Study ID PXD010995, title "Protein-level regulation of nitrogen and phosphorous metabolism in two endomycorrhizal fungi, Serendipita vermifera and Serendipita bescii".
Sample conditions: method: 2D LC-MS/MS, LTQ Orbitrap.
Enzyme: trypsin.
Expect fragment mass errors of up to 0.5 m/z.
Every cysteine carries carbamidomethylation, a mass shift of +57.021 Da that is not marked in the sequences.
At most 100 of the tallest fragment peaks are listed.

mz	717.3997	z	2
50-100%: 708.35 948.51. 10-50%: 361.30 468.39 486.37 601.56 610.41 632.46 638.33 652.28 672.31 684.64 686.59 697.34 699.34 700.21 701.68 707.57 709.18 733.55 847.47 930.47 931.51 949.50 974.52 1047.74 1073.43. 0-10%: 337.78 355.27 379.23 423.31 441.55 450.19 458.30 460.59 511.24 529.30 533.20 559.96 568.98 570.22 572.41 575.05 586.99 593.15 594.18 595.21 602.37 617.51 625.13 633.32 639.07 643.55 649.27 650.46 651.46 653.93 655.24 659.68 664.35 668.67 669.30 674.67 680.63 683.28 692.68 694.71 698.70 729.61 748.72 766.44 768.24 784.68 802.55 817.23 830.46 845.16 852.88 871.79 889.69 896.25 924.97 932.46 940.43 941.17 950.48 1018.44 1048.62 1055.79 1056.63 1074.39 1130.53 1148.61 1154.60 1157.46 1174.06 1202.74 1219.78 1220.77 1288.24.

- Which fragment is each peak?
  361.30 -> y3; 458.30 -> a5; 460.59 -> y4; 468.39 -> b5-H2O; 486.37 -> b5; 601.56 -> y12-H2O^2; 610.41 -> y12^2; 632.46 -> y6; 633.32 -> y6 13C; 701.68 -> b7; 708.35 -> p-H2O^2; 733.55 -> y7; 802.55 -> b8; 830.46 -> y8-NH3; 847.47 -> y8; 930.47 -> y9-H2O; 931.51 -> y9-NH3; 932.46 -> y9-NH3 13C; 948.51 -> y9; 949.50 -> y9 13C; 974.52 -> b10; 1047.74 -> y10; 1048.62 -> y10 13C; 1056.63 -> b11-NH3; 1073.43 -> b11; 1074.39 -> b11 13C; 1148.61 -> y11; 1202.74 -> y12-NH3; 1219.78 -> y12; 1220.77 -> y12 13C

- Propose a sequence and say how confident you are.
  ITATVTNTGDVTLK, secure, 99%